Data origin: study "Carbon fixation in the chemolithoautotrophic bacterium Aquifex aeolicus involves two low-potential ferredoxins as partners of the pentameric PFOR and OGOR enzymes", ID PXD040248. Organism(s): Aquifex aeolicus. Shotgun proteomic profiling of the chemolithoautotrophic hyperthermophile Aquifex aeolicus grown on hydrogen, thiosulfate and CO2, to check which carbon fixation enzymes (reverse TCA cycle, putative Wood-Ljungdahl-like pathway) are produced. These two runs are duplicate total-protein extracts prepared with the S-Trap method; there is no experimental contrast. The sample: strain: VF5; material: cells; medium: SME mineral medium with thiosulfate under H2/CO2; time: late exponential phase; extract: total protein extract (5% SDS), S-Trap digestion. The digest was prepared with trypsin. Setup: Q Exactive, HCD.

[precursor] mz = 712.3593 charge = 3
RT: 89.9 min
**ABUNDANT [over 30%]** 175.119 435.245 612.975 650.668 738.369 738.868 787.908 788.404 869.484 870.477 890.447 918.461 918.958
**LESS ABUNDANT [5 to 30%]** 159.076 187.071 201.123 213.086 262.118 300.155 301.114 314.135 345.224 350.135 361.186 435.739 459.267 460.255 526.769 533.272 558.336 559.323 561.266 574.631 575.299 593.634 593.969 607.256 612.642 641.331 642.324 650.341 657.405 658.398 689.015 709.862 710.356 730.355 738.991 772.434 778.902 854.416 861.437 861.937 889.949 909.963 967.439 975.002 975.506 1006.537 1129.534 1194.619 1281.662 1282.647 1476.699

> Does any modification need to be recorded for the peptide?
None.

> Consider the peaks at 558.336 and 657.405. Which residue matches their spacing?
The gap comes to 99.069. The residue that fits is valine (V), residue mass 99.068.

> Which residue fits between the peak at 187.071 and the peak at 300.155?
Gap 113.084: leucine or isoleucine (L/I), residue mass 113.084.

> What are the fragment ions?
175.119: y1 +R | 345.224: y3 +AV | 459.267: y4 +N | 558.336: y5 +V | 657.405: y6 +V | 772.434: y7 +D | 869.484: y8 +P | 435.245: y8^2 | 1006.537: y9 +H | 1194.619: y11 +ST | 1281.662: y12 +S | 641.331: y12^2 | 709.862: y13^2 +H | 738.369: y14^2 +G | 787.908: y15^2 +V | 861.437: y16^2 +F | 889.949: y17^2 +G | 918.461: y18^2 +G | 612.642: y18^3 | 975.002: y19^2 +I | 650.341: y19^3 | 187.071: b2 +AD | 300.155: b3 +I | 561.266: b6 +GGF | 854.416: b9 +VGH | 1129.534: b12 +SST | 778.902: y15-18^2 | 642.324: b7-18 | 159.076: a2 | 533.272: a6 | 213.086: internal-PD | 262.118: internal-GGF | 361.186: internal-GGFV | 612.975: y18^3+i | 738.868: y14^2+i | 788.404: y15^2+i | 861.937: y16^2+i | 890.447: y17^2+i | 918.958: y18^2+i | 975.506: y19^2+i

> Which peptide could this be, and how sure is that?
ADIGGFVGHSSTHPDVVNAVR, almost certain, 99%